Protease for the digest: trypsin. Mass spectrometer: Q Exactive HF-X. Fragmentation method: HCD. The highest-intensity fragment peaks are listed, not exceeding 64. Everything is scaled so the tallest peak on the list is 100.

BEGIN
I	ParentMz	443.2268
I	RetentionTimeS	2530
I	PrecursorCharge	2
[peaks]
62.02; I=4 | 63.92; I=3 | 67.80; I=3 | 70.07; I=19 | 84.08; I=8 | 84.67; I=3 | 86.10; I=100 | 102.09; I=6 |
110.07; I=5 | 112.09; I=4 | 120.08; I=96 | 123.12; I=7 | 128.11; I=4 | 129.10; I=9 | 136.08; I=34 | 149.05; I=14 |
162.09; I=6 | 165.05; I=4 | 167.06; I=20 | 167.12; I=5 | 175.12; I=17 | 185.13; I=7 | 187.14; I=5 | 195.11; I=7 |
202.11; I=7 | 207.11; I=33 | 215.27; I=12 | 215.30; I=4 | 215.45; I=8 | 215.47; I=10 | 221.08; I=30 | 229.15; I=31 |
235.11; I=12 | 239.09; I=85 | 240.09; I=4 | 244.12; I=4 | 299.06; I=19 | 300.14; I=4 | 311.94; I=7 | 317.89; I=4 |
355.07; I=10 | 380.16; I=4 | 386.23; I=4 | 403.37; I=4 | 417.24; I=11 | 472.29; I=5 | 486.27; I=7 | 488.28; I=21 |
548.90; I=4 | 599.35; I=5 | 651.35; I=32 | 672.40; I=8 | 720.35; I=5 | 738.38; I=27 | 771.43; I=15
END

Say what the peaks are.
175.12 y1 +R
417.24 y3 +LE
488.28 y4 +A
651.35 y5 +Y
738.38 y6 +S
235.11 b2 +FS
380.16 b3-H2O
207.11 a2
185.13 internal-AL
86.10 imm. L/I
112.09 imm. R-NH3
120.08 imm. F
136.08 imm. Y

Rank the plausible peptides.
FSYALER, 0.95

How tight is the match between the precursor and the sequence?
The calculated m/z is 443.2269, so the error is -0.2 ppm.

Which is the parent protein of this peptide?
Glycogen debranching enzyme (GDB1, Q06625), residues 813 to 819.

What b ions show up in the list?
b2.

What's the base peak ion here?
The signal at m/z 86.10 corresponds to imm. L/I, namely the immonium ion of leucine or isoleucine.